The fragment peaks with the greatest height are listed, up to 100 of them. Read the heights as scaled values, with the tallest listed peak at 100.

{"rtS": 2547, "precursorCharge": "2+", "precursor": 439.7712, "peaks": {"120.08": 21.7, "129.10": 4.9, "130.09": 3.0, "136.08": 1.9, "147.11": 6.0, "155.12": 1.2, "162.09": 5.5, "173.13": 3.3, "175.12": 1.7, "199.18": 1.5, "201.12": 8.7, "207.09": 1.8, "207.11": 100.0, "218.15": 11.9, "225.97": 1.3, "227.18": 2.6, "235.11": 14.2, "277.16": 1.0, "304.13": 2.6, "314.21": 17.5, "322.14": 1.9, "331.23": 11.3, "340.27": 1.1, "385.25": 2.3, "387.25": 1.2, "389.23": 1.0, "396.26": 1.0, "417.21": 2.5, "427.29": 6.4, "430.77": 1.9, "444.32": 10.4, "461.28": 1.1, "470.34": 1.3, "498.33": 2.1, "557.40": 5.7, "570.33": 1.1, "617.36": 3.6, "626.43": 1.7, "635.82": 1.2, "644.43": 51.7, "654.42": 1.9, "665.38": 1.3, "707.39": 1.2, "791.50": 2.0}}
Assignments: 147.11 y1; 218.15 y2; 331.23 y3; 444.32 y4; 557.40 y5; 644.43 y6; 791.50 y7; 235.11 b2; 322.14 b3; 129.10 y1-H2O; 130.09 y1-NH3; 201.12 y2-NH3; 314.21 y3-NH3; 427.29 y4-NH3; 626.43 y6-H2O; 387.25 y7-H2O²⁺; 304.13 b3-H2O; 417.21 b4-H2O; 207.11 a2; 430.77 precursor-H2O²⁺; 199.18 internal II-CO; 227.18 internal II; 120.08 immonium F
Putative peptide: SFSIIIAK
How sure: high, 99%
Lower-ranked matches: none
Calculated mass: 877.5273 Da; Precursor mass error: +0.6 ppm; Bonds covered: 7 of 7; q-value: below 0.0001; Measured neutral mass: 877.528 Da; Order taken from the database: none

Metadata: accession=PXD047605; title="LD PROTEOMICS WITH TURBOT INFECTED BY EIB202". The sample was taken from Scophthalmus maximus. The enzyme used for digestion was trypsin. The mass spectrometer used was Q Exactive HF, with HCD as the fragmentation method.